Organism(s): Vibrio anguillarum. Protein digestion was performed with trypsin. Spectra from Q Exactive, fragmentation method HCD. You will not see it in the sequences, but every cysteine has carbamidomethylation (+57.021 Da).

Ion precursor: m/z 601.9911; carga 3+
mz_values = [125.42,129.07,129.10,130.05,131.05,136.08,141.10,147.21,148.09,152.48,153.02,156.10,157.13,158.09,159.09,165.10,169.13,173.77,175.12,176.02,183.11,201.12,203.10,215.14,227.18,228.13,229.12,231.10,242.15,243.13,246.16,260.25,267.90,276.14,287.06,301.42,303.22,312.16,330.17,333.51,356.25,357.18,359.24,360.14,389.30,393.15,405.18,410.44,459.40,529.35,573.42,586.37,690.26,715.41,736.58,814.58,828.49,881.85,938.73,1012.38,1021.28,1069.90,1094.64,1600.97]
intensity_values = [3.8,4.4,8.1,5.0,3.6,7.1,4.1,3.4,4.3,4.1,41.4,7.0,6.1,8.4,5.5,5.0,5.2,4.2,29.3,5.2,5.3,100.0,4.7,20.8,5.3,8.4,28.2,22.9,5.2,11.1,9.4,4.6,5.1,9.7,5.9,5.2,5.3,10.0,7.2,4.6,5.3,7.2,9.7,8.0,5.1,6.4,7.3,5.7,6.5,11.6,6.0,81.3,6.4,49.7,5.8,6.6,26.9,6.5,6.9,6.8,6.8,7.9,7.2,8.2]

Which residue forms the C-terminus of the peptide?
Arginine, symbol R.

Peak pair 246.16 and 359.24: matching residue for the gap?
A gap of 113.08 fits leucine or isoleucine (L/I), residue mass 113.08.

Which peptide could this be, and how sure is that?
DLTEEFQILEGGLLAR - 99%

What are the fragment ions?
158.09	y1-NH3
175.12	y1
201.12	a2
203.10	int. TE-CO
215.14	int. LT
227.18	int. IL
228.13	int. GGL
229.12	b2
231.10	int. TE
243.13	int. LE
246.16	y2
276.14	int. FQ
312.16	b3-H2O
330.17	b3
357.18	int. LEGG
359.24	y3
360.14	int. TEE
405.18	int. EFQ
529.35	y5
586.37	y6
715.41	y7
828.49	y8

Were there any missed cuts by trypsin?
None.